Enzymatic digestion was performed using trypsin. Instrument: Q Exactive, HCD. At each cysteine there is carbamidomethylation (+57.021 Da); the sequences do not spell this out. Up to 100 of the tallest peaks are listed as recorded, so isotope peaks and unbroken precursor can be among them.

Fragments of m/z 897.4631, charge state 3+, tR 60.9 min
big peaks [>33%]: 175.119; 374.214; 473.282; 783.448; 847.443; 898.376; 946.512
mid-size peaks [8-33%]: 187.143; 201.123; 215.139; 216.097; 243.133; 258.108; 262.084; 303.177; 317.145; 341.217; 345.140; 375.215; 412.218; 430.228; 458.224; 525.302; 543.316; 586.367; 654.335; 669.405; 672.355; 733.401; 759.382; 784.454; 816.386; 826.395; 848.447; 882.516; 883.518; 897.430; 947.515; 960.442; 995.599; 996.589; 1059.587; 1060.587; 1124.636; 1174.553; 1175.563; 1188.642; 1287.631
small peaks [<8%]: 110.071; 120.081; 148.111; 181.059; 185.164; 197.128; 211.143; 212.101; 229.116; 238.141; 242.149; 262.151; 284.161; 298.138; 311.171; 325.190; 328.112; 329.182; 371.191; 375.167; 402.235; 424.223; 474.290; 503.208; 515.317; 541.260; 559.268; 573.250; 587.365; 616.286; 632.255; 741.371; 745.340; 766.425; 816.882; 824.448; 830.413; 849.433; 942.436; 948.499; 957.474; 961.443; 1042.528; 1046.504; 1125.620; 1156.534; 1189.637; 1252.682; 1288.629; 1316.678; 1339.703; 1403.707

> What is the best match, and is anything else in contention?
LTSGALESSNVDLSQELVNM(+15.99)IVAQR, probability 99%

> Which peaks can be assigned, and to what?
175.119 is y1; 187.143 is a2; 197.128 is b2-H2O; 201.123 is internal-LS; 215.139 is b2; 216.097 is internal-SQ; 229.116 is internal-DL; 242.149 is internal-GAL; 243.133 is internal-LE; 258.108 is internal-QE; 262.084 is internal-NM(+15.99); 284.161 is b3-H2O; 303.177 is y2; 311.171 is internal-LSQ-H2O; 317.145 is internal-TSGA; 329.182 is internal-LSQ; 345.140 is internal-SQE; 371.191 is internal-QEL; 374.214 is y3; 375.167 is internal-NM(+15.99)I; 375.215 is y3 isotope; 402.235 is a5; 412.218 is b5-H2O; 424.223 is y7^2+; 430.228 is b5; 458.224 is internal-LSQE; 473.282 is y4; 515.317 is a6; 525.302 is b6-H2O; 543.316 is b6; 586.367 is y5; 587.365 is y5 isotope; 669.405 is y6-CH4SO; 672.355 is b7; 733.401 is y6; 741.371 is b8-H2O; 759.382 is b8; 783.448 is y7-CH4SO; 784.454 is y7-CH4SO isotope; 830.413 is y7-NH3; 847.443 is y7; 848.447 is y7 isotope; 882.516 is y8-CH4SO; 883.518 is y8-CH4SO isotope; 946.512 is y8; 947.515 is y8 isotope; 995.599 is y9-CH4SO; 1059.587 is y9; 1060.587 is y9 isotope; 1124.636 is y10-CH4SO; 1156.534 is b12-H2O; 1174.553 is b12; 1175.563 is b12 isotope; 1188.642 is y10; 1189.637 is y10 isotope; 1287.631 is b13; 1288.629 is b13 isotope